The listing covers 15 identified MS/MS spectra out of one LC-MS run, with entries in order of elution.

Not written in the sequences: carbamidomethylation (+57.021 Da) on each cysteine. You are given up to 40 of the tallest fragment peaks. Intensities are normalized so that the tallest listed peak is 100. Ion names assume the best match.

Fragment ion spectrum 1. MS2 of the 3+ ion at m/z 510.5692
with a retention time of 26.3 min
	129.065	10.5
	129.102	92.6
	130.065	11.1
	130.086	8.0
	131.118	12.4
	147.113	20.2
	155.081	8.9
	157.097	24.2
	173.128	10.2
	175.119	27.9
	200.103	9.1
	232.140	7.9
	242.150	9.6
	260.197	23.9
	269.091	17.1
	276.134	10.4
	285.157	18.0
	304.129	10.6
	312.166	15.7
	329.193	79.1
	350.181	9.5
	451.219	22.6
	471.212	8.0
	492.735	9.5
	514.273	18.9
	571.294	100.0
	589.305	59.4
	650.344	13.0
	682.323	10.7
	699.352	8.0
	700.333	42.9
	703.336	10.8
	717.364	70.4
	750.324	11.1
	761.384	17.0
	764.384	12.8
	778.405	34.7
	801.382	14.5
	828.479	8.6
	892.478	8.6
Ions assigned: y(6) = 571.294 | a(2) = 129.102 | y(3) = 329.193 | y(7) = 700.333 | y(1) = 175.119 | b(2) = 157.097 | y(5) = 514.273 | b(3) = 285.157 | y(3)-NH3 = 312.166 | y(8) = 801.382 | y(7)-H2O = 682.323 | internal AG = 129.065 | internal QA = 200.103 | internal PG = 155.081 | y(2) = 232.140
Assignment: GVQAGNSDTEGGQPGR
Match probability: 0.99
Competing matches: -
Modified residues: none; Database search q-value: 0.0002; Neutral mass: 1528.686 Da; Residues whose order the peaks leave open: G1-V2, A4-D8, G12-Q13

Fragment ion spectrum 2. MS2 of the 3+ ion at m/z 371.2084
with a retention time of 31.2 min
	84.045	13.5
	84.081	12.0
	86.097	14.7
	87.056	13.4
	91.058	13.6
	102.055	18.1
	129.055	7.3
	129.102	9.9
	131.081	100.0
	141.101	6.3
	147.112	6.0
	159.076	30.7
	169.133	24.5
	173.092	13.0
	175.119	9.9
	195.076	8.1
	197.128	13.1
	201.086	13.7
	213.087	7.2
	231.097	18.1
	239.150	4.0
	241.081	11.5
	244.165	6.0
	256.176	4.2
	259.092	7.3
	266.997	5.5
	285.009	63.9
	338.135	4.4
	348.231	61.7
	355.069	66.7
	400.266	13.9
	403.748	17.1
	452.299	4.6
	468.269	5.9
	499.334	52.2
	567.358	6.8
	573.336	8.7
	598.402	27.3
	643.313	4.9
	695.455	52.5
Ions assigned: a(2) = 131.081 | y(6)++ = 348.231 | y(6) = 695.455 | y(4) = 499.334 | b(2) = 159.076 | y(5) = 598.402 | internal PV-CO = 169.133 | imm. E = 102.055 | internal EE-CO = 231.097 | y(7)-H2O++ = 403.748 | y(3) = 400.266 | internal AE = 201.086 | imm. E-H2O = 84.045 | internal PV = 197.128 | internal AE-CO = 173.092 | imm. K-NH3 = 84.081 | internal EE-H2O = 241.081 | y(1)-H2O = 129.102 | internal EE = 259.092 | y(2) = 244.165 | y(1) = 147.112 | y(8)-H2O++ = 468.269 | internal PVVR = 452.299 | internal VR = 256.176
Assignment: SAEEPVVRPK
Match probability: 0.99
Competing matches: -
Modified residues: none; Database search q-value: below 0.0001; Neutral mass: 1110.603 Da; Residues whose order the peaks leave open: S1-A2

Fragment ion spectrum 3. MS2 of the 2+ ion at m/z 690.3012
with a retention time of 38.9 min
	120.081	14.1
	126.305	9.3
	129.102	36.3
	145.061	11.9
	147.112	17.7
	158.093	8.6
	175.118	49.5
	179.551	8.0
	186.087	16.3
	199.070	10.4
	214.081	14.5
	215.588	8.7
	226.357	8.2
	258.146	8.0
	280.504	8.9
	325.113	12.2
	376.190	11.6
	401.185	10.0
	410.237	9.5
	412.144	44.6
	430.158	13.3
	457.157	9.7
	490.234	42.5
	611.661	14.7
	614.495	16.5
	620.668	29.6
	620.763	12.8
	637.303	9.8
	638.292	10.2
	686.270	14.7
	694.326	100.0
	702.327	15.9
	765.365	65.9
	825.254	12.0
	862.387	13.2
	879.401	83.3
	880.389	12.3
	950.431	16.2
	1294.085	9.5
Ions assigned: y(6) = 694.326 | y(8) = 879.401 | y(7) = 765.365 | y(1) = 175.118 | b(5)-H2O = 412.144 | y(4) = 490.234 | internal AN = 186.087 | y(9) = 950.431 | b(8) = 686.270 | imm. F = 120.081 | b(5) = 430.158 | b(4)-H2O = 325.113 | internal SG = 145.061 | y(3) = 376.190 | b(2) = 199.070 | y(5) = 637.303 | y(1)-NH3 = 158.093
Assignment: (pyro)-QSSGSANAGFNSNR
Match probability: 0.99
Competing matches: -
Modified residues: cyclisation to pyroglutamate on the N-terminus; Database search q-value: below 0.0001; Neutral mass: 1378.588 Da; Residues whose order the peaks leave open: Q1-S2, S3-S5, S12-N13

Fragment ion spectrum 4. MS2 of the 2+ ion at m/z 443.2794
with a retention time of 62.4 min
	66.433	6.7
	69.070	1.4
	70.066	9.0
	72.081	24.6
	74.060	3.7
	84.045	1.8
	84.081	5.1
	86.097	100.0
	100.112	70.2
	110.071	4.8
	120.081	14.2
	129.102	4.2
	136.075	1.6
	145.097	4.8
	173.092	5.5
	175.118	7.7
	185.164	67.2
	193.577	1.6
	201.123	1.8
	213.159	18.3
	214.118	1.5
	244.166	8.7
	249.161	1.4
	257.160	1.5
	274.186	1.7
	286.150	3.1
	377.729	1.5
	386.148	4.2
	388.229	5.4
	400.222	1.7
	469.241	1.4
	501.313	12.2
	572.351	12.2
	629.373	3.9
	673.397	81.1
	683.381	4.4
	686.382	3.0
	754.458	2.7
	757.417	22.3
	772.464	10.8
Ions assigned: imm. L/I = 86.097 | y(6) = 673.397 | a(2) = 185.164 | imm. V = 72.081 | b(2) = 213.159 | y(4) = 501.313 | y(5) = 572.351 | y(7) = 772.464 | y(1) = 175.118 | internal TA = 173.092 | y(3) = 388.229 | internal TA-CO = 145.097 | imm. T = 74.060 | y(7)-H2O = 754.458 | internal VT = 201.123 | y(2) = 274.186 | y(2)-NH3 = 257.160 | internal NV = 214.118 | y(7)-H2O++ = 377.729
Assignment: IVTALNVR
Match probability: 0.99
Competing matches: -
Modified residues: none; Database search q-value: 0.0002; Neutral mass: 884.544 Da; Residues whose order the peaks leave open: none

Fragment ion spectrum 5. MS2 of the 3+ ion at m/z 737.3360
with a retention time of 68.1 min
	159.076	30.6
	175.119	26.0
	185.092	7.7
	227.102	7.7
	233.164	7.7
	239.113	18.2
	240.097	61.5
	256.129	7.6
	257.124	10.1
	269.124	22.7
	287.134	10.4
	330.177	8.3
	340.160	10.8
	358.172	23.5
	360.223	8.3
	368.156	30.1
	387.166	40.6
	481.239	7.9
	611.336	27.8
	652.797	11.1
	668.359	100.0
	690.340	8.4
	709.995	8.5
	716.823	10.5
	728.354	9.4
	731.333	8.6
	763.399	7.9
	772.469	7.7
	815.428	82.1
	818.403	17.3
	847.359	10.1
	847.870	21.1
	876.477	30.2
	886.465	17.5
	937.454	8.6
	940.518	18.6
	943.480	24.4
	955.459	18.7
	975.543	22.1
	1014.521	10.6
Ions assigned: b(2)-NH3 = 240.097 | b(3)-NH3 = 387.166 | y(8) = 955.459 | b(2)-H2O = 239.113 | y(7) = 818.403 | y(12)++ = 716.823 | y(14)++ = 847.359 | b(2) = 257.124 | precursor-H2O+++ = 731.333 | y(8)-H2O = 937.454 | y(6) = 690.340 | y(3) = 360.223
Assignment: QQFLNM(ox)TNFDHQNSENVK
Match probability: 0.90
Competing matches: -
Modified residues: oxidation on M6; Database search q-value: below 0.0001; Neutral mass: 2208.986 Da; Residues whose order the peaks leave open: F3-L4, N5-M6, T7-D10, N13-E15, N16-K18

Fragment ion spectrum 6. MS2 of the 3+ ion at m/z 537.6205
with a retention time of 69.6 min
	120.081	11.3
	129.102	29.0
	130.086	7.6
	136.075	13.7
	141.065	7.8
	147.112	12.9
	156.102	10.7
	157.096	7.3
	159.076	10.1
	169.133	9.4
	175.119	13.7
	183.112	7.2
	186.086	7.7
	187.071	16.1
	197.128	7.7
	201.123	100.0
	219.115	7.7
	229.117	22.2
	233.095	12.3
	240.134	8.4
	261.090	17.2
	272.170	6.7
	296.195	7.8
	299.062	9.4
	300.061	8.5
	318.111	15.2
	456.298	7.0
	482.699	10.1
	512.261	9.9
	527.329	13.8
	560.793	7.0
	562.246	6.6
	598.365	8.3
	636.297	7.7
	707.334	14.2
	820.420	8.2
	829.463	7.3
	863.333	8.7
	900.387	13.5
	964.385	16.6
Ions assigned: b(2) = 187.071 | y(5) = 527.329 | y(1) = 175.119 | a(2) = 159.076 | y(6) = 598.365 | y(2) = 272.170
Assignment: GEAGTPVAAGTTAAAIPR
Match probability: 0.90
Competing matches: -
Modified residues: none; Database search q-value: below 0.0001; Neutral mass: 1609.840 Da; Residues whose order the peaks leave open: G1-E2, A3-T12, A14-I16

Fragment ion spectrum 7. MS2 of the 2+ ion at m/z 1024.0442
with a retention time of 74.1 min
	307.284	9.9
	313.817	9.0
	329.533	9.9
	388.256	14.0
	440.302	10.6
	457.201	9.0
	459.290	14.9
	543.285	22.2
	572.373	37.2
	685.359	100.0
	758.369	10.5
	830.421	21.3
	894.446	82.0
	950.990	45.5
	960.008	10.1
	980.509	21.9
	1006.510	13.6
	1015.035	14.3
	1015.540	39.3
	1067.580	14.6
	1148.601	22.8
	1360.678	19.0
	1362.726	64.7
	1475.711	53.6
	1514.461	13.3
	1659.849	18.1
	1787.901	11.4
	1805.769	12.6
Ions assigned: b(6) = 685.359 | b(17)++ = 894.446 | y(13) = 1362.726 | b(14) = 1475.711 | b(18)++ = 950.990 | precursor-NH3++ = 1015.540 | y(5) = 572.373 | b(11) = 1148.601 | b(4) = 543.285 | b(9) = 980.509 | b(16)++ = 830.421 | b(13) = 1360.678 | b(16) = 1659.849 | y(4) = 459.290 | y(10) = 1067.580 | precursor-H2O++ = 1015.035 | y(3) = 388.256 | b(17) = 1787.901 | y(18)++ = 960.008
Assignment: KREEAAPPTPAPDDLAQLK
Match probability: 0.99
Competing matches: -
Modified residues: none; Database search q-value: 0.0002; Neutral mass: 2046.074 Da; Residues whose order the peaks leave open: R2-E4, P7-T9, P10-A11, P12-D13

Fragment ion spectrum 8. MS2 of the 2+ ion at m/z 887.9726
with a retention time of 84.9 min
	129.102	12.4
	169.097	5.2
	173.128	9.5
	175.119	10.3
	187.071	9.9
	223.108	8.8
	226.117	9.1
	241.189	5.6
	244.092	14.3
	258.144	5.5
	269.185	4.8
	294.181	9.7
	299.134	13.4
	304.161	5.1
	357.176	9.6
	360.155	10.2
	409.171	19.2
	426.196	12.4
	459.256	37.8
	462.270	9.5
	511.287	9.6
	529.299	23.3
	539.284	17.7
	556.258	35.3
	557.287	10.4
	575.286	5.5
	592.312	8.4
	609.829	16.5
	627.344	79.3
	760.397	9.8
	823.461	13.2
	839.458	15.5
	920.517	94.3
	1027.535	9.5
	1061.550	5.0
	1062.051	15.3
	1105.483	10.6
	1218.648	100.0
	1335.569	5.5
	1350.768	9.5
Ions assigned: y(12) = 1218.648 | y(9) = 920.517 | y(6) = 627.344 | y(4) = 459.256 | a(6) = 529.299 | b(6)-H2O = 539.284 | y(12)++ = 609.829 | internal GEG = 244.092 | internal PSN = 299.134 | y(8) = 823.461 | y(1)-H2O = 129.102 | b(5)-H2O = 426.196 | b(6) = 557.287 | internal GE = 187.071 | internal PPV = 294.181 | internal LGEG = 357.176 | a(2) = 173.128 | internal PPVPA = 462.270 | internal PQ = 226.117 | b(3) = 258.144 | internal PA = 169.097
Assignment: SLGEGLPSNPPVPAPQSK
Match probability: 0.90
Competing matches: -
Modified residues: none; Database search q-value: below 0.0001; Neutral mass: 1773.931 Da; Residues whose order the peaks leave open: S1-G3, E4-L6, P7-N9, P11-V12, P13-A14, P15-K18

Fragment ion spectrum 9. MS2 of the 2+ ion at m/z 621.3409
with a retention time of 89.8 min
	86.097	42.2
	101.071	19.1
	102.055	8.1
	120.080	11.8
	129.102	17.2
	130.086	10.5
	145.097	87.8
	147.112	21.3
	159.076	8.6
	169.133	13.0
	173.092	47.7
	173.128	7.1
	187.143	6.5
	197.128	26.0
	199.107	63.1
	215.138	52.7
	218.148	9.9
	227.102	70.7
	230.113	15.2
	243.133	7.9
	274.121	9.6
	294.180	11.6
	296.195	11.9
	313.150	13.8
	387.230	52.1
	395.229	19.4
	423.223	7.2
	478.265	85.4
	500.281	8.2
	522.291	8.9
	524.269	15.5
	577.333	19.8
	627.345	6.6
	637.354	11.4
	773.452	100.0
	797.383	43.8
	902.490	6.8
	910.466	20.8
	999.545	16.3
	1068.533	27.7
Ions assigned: y(7) = 773.452 | y(4) = 478.265 | internal PE = 227.102 | internal PE-CO = 199.107 | a(2) = 215.138 | y(7)++ = 387.230 | imm. L/I = 86.097 | internal PV = 197.128 | y(1) = 147.112 | y(5) = 577.333 | y(1)-H2O = 129.102 | y(9) = 999.545 | internal PV-CO = 169.133 | internal PVV = 296.195 | y(1)-NH3 = 130.086 | y(2) = 218.148 | internal PEPVV = 522.291 | y(9)++ = 500.281 | a(1) = 102.055 | b(2) = 243.133 | internal PEPV = 423.223 | y(8) = 902.490 | internal PVVPYA = 627.345
Assignment: ELPEPVVPYAK
Match probability: 0.99
Competing matches: -
Modified residues: none; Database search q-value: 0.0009; Neutral mass: 1240.667 Da; Residues whose order the peaks leave open: E1-L2, P5-V6, P8-Y9
Apparently also in the isolation window: TAGTICLETFK, charge 2, m/z 620.82; its peaks: b(2) = 173.092 | b(3) = 230.113 | y(2) = 294.180 | y(3) = 395.229 | y(4) = 524.269 | y(5) = 637.354 | y(6) = 797.383 | y(7) = 910.466 | y(9) = 1068.533

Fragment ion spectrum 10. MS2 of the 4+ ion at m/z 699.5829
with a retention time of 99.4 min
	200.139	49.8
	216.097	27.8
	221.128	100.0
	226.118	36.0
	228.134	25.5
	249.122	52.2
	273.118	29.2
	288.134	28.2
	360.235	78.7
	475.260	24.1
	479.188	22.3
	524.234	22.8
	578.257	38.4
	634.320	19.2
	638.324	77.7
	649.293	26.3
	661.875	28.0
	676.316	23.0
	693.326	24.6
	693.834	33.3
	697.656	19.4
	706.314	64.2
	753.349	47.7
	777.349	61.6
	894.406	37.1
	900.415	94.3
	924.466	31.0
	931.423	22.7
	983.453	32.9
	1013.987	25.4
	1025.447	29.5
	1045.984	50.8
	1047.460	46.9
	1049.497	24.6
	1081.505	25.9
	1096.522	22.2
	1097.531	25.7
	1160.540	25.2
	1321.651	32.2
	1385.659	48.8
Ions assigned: a(2) = 221.128 | y(7) = 900.415 | y(3) = 360.235 | y(5) = 638.324 | internal PDEHVQ = 706.314 | b(2) = 249.122 | y(17)++ = 1045.984 | internal NI-CO = 200.139 | y(11) = 1385.659 | y(6) = 753.349 | y(8) = 1047.460 | internal PDEHV = 578.257 | internal QP = 226.118 | y(11)++ isotope = 693.834 | y(8)-CH4SO = 983.453 | y(11)-CH4SO = 1321.651 | internal GTN = 273.118 | b(3)-H2O = 288.134 | internal TN = 216.097 | y(18)++ = 1081.505 | internal NI = 228.134 | y(17)-CH4SO++ = 1013.987 | y(9) = 1160.540 | y(11)++ = 693.326 | y(18)-CH4SO++ = 1049.497 | y(4) = 475.260 | y(8)++ = 524.234 | y(15)-NH3++ = 931.423 | internal PDEH = 479.188 | y(17)+++ = 697.656 | b(6) = 634.320
Assignment: FTGTNIAPDEHVQPQLM(ox)FDYDGKR
Match probability: 0.90
Competing matches: -
Modified residues: oxidation on M17; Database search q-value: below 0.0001; Neutral mass: 2794.302 Da; Residues whose order the peaks leave open: F1-T2, G3-I6, P8-Q13, P14-Q15, G22-R24

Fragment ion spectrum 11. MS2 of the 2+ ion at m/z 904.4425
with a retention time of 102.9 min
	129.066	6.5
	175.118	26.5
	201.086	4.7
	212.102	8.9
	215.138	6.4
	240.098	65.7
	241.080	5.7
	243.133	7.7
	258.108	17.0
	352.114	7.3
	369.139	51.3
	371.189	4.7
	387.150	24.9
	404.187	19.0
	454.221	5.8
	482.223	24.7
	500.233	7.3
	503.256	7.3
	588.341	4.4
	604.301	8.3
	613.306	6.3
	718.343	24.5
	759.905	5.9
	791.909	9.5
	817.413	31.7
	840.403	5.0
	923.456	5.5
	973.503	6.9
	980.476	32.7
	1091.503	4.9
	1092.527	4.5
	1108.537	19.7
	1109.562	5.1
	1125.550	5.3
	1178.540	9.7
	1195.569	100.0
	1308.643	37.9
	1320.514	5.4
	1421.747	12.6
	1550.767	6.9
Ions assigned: y(10) = 1195.569 | b(2)-H2O = 240.098 | b(3)-H2O = 369.139 | y(11) = 1308.643 | y(8) = 980.476 | y(7) = 817.413 | y(1) = 175.118 | b(3) = 387.150 | b(4)-H2O = 482.223 | y(6) = 718.343 | y(9) = 1108.537 | y(3) = 404.187 | b(2) = 258.108 | y(12) = 1421.747 | y(10)-NH3 = 1178.540 | y(5) = 604.301 | internal EL = 243.133 | b(4) = 500.233 | y(4) = 503.256 | y(13) = 1550.767 | internal EL-CO = 215.138 | b(2)-NH3 = 241.080 | y(9)-NH3 = 1091.503 | internal QEL = 371.189
Assignment: EQELLSQYVNTVNDR
Match probability: 0.99
Competing matches: -
Modified residues: none; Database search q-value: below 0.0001; Neutral mass: 1806.870 Da; Residues whose order the peaks leave open: E1-Q2, N13-D14

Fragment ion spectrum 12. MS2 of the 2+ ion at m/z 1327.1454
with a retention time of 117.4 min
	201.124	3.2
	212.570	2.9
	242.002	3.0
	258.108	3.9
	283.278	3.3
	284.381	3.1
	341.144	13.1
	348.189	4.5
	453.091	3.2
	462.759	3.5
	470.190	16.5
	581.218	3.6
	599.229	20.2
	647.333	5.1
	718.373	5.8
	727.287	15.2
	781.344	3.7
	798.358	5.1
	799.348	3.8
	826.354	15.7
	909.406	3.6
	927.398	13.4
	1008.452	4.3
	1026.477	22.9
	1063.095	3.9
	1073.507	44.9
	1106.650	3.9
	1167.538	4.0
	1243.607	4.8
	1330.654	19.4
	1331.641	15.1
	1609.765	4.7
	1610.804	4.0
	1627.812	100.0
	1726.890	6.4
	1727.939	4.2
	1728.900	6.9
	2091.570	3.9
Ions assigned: y(17) = 1627.812 | y(11) = 1073.507 | b(9) = 1026.477 | internal PDQEE = 599.229 | y(14) = 1330.654 | internal PDQE = 470.190 | internal PDQEEQ = 727.287 | b(8) = 927.398 | internal PDQ = 341.144 | y(18) = 1726.890 | y(8) = 718.373 | y(7) = 647.333 | y(13) = 1243.607 | y(4) = 348.189 | b(9)-H2O = 1008.452 | y(17)-NH3 = 1610.804 | internal QE = 258.108 | b(7) = 799.348 | b(7)-H2O = 781.344 | b(8)-H2O = 909.406 | b(2) = 201.124
Assignment: VTPDQEEQVPSISGLPEEAGELSGGK
Match probability: 0.90
Competing matches: -
Modified residues: none; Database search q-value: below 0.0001; Neutral mass: 2652.276 Da; Residues whose order the peaks leave open: V1-T2, P3-E7, P10-I12, G14-L15, P16-E18, G20-L22, S23-K26

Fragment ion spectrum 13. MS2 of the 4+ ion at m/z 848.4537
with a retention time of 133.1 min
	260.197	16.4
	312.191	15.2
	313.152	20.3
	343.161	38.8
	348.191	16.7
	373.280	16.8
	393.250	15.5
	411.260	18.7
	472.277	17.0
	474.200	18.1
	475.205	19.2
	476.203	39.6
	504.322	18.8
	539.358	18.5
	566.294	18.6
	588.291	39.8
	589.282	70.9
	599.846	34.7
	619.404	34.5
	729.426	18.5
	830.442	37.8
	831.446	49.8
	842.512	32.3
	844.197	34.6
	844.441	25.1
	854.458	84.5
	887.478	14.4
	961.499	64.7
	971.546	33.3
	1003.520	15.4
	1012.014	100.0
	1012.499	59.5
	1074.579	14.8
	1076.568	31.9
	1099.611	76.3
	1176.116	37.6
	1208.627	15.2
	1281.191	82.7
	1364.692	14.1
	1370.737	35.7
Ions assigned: y(20)++ = 1012.014 | y(25)+++ = 854.458 | y(25)++ = 1281.191 | y(10) = 1099.611 | internal DVGA = 343.161 | b(8) = 830.442 | y(23)++ = 1176.116 | y(13) = 1370.737 | y(11)++ = 599.846 | precursor-NH3++++ = 844.197 | y(8) = 971.546 | y(7) = 842.512 | precursor-NH3++++ isotope = 844.441 | internal PNT = 313.152 | internal VPLT = 411.260 | b(6)-H2O = 566.294 | y(6) = 729.426 | internal PLTVK = 539.358 | y(4) = 472.277 | internal SLF = 348.191 | internal PLT = 312.191 | y(26)+++ = 887.478
Assignment: APNTSLFVPLTVKPQGPSADGDVGAELTRPLDK
Match probability: 0.90
Competing matches: -
Modified residues: none; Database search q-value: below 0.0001; Neutral mass: 3389.786 Da; Residues whose order the peaks leave open: A1-F7, P9-L10, T11-K13, P14-D20, G21-D22, G24-A25, T28-R29, P30-K33

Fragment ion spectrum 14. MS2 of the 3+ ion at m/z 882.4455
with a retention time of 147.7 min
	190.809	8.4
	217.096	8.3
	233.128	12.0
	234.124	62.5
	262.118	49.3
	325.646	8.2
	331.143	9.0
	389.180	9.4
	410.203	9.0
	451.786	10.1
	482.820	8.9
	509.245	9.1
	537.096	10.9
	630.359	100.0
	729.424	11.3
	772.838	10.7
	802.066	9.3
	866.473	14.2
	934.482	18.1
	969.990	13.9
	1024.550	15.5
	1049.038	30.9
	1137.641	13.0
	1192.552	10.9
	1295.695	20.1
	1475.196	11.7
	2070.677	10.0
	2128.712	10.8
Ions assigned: y(6) = 630.359 | a(2) = 234.124 | b(2) = 262.118 | y(21)++ = 1049.038 | y(13) = 1295.695 | y(18)++ = 934.482 | y(10) = 1024.550 | y(8) = 866.473 | y(19)++ = 969.990 | y(11) = 1137.641 | y(7) = 729.424 | b(3)-H2O = 331.143
Assignment: NFSSISAALEDSQSALSAHVPALSSR
Match probability: 0.90
Competing matches: -
Modified residues: none; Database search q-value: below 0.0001; Neutral mass: 2644.315 Da; Residues whose order the peaks leave open: N1-F2, S3-I5, S6-A7, L9-Q13, S14-A15, S17-A18, P21-R26

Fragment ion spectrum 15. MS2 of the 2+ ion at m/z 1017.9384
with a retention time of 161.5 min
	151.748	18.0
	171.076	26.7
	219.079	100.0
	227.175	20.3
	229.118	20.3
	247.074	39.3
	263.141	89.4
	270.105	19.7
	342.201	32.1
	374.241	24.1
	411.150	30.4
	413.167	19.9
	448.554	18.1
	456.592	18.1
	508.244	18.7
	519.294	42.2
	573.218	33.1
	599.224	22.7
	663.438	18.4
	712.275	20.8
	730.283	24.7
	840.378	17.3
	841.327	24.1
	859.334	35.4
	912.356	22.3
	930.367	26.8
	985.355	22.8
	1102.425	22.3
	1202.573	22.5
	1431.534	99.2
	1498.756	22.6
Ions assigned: b(14) = 1431.534 | y(2) = 263.141 | b(8) = 859.334 | internal DLL = 342.201 | b(9) = 930.367 | b(7) = 730.283 | b(8)-H2O = 841.327 | b(11) = 1102.425 | b(9)-H2O = 912.356 | b(7)-H2O = 712.275 | internal GPEE = 413.167
Assignment: EDTTGPEEAGDVDDLLDMI
Match probability: 0.90
Competing matches: -
Modified residues: none; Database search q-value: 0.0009; Neutral mass: 2033.862 Da; Residues whose order the peaks leave open: E1-E7, G10-D11, V12-D14, L15-D17, M18-I19

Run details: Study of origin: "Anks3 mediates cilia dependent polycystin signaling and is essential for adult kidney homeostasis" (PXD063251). The sample was sourced from Mus musculus. Conditions of this sample: strain: Pkd1 flox/flox; Pax8rtTA; TetOCre; material: primary kidney cell culture; extract: anti-Anks3 immunoprecipitate, 75 kDa gel band. Digestion protease: trypsin. These spectra were measured on Q Exactive Plus.